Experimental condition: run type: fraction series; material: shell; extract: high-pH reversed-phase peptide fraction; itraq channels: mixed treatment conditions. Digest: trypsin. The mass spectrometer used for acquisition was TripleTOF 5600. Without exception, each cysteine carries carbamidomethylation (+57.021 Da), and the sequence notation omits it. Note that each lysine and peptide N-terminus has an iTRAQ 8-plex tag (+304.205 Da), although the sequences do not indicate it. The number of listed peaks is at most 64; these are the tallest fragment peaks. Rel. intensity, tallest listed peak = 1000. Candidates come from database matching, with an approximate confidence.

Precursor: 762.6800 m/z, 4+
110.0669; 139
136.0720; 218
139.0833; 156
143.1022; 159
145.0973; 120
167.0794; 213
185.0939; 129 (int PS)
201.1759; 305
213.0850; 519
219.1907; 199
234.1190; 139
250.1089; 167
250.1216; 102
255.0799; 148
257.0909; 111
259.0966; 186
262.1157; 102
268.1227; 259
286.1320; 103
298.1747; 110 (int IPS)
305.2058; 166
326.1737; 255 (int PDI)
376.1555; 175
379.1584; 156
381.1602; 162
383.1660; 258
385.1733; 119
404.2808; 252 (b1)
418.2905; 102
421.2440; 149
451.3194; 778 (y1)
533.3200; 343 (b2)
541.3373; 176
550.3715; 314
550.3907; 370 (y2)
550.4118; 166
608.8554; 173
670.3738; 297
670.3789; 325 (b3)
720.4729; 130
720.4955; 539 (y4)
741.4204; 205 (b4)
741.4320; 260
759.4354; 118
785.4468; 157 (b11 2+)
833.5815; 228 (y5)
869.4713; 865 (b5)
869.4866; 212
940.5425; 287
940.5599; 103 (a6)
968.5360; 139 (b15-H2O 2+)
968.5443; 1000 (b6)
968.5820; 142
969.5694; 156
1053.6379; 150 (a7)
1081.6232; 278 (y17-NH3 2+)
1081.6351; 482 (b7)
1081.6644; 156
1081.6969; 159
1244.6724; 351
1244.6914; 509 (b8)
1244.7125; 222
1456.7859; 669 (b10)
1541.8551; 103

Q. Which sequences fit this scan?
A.
1. VEHAQVLYPDIPSTVNFLGIVK: 99%

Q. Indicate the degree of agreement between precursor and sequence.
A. The error is -13.4 ppm, given a calculated m/z of 762.6902.

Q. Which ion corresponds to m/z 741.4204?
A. The signal at m/z 741.4204 is annotated b4: the first 4 residues (VEHA), charge 1+.